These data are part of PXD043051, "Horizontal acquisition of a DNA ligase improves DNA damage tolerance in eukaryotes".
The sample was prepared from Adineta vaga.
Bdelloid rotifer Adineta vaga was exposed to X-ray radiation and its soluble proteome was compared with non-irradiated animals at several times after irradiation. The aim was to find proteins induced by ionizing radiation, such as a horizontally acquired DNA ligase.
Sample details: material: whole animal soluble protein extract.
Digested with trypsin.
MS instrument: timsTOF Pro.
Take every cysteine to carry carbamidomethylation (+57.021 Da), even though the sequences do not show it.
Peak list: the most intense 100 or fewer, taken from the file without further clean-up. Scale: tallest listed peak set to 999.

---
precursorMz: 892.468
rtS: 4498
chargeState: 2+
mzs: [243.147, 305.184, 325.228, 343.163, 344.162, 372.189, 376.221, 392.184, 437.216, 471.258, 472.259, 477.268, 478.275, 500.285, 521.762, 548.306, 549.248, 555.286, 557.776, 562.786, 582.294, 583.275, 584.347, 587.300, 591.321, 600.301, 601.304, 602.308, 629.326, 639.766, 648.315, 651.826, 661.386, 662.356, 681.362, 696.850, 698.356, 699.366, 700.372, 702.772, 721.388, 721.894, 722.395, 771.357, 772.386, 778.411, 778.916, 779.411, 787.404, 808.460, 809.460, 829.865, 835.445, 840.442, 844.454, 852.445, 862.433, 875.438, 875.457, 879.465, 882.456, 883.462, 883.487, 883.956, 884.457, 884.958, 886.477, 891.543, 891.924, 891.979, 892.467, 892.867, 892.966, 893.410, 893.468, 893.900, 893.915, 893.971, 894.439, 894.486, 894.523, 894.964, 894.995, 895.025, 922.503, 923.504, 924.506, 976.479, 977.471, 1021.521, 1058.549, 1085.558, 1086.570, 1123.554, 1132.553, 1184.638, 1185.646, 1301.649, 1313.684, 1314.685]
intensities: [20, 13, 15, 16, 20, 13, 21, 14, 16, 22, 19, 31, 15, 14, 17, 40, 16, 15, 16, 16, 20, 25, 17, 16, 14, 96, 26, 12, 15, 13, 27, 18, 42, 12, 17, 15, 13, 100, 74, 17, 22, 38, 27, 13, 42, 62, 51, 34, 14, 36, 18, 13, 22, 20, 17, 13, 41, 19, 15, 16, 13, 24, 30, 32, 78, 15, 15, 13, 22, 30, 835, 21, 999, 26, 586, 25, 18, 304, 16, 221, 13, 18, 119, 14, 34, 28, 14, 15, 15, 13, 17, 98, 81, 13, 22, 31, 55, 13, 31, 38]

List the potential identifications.
DINKEVYNFLATASAK
Match probability: 99%

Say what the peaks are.
- 305.184: y3
- 376.221: y4
- 477.268: y5
- 548.306: y6
- 661.386: y7
- 808.460: y8
- 922.503: y9
- 1085.558: y10
- 1184.638: y11
- 1313.684: y12
- 721.388: y13²⁺
- 778.411: y14²⁺
- 343.163: b3
- 471.258: b4
- 600.301: b5
- 699.366: b6
- 862.433: b7
- 976.479: b8
- 1123.554: b9
- 582.294: b5-H2O
- 583.275: b5-NH3
- 681.362: b6-H2O
- 883.462: parent-H2O²⁺
- 883.956: parent-NH3²⁺
- 892.467: parent²⁺
- 372.189: NKE internal
- 392.184: EVY internal
- 478.275: y5 isotope
- 601.304: b5 isotope
- 602.308: b5 2nd isotope
- 700.372: b6 isotope
- 778.916: y14²⁺ isotope
- 779.411: y14²⁺ 2nd isotope
- 809.460: y8 isotope
- 892.966: parent²⁺ isotope
- 893.468: parent²⁺ 2nd isotope
- 893.971: parent²⁺ 3rd isotope
- 923.504: y9 isotope
- 924.506: y9 2nd isotope
- 1086.570: y10 isotope
- 1314.685: y12 isotope

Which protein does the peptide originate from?
Aconitate hydratase, mitochondrial (EDS130_LOCUS23661, A0A813Y225, Adineta ricciae), residues 157 to 172 (shared; other genes: 1).

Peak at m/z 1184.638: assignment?
mz=1184.638; ion=y11; description=the last 11 residues (VYNFLATASAK), charge 1+

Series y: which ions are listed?
y3, y4, y5, y6, y7, y8, y9, y10, y11, y12, y13 and y14.

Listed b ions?
b3, b4, b5, b6, b7, b8 and b9.